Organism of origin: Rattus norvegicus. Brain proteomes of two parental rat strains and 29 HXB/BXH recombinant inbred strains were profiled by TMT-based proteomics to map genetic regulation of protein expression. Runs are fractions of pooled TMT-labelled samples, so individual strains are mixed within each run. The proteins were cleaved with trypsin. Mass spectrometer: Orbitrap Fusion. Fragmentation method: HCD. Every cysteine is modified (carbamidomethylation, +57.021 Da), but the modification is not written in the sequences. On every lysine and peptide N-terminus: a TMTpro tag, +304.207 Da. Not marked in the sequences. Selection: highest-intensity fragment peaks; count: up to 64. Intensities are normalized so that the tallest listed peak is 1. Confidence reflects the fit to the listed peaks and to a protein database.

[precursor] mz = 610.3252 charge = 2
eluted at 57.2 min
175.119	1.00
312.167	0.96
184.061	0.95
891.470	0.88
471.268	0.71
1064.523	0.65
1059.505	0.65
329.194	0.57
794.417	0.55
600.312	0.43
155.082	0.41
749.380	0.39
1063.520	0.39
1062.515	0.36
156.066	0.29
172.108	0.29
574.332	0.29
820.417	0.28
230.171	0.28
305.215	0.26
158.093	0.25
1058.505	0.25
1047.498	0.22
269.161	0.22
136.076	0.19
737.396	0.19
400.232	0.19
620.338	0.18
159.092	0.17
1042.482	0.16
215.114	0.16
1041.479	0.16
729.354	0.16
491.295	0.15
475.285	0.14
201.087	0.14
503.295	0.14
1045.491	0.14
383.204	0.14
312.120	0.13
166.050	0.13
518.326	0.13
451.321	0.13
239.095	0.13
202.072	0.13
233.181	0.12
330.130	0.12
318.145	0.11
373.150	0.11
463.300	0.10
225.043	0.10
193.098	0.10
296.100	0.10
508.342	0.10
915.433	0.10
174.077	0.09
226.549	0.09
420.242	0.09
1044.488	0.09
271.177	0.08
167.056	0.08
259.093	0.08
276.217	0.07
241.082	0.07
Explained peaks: y(1) 175.119, y(3) 329.194, y(4) 400.232, y(5) 471.268, y(6) 600.312, y(7) 729.354, b(1) 491.295, b(2) 620.338, b(3) 749.380, b(4) 820.417, y(1)-NH3 158.093, y(2)-NH3 215.114, y(3)-NH3 312.167, y(4)-NH3 383.204, a(1) 463.300, int PG 155.082, int EA 201.087, int EE-H2O 241.082, int EE 259.093, int EEA-H2O 312.120, int EEA 330.130, imm. W 159.092, whole tag 305.215
Putative peptide: WEEAAPGR, probability 99%
Mods: only the fixed ones; Calculated mass: 1218.6318 Da; Error: +3.3 ppm; Intensity explained: 43%; Cleavages seen: 6 of 7; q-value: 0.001; Protein: Myogenesis-regulating glycosidase (Myorg, A6IIV2); Position in protein: 162-169; Organism: Rattus norvegicus; Observed mass: 1218.636 Da